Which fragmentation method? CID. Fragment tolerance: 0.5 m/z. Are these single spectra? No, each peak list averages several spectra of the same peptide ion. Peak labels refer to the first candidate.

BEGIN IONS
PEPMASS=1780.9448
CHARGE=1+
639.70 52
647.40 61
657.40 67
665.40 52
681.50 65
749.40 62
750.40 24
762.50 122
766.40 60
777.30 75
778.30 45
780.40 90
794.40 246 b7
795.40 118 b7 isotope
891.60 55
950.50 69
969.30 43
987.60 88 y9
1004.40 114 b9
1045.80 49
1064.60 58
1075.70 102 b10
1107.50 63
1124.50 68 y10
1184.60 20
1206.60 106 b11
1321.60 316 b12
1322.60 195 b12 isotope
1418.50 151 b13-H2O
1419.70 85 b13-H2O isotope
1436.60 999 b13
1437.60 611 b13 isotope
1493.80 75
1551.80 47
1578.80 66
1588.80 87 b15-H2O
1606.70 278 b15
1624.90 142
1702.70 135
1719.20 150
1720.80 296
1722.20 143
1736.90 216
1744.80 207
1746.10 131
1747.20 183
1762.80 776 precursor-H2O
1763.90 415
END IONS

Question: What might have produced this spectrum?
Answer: MVVTLIHPIAMDDGLR [confident]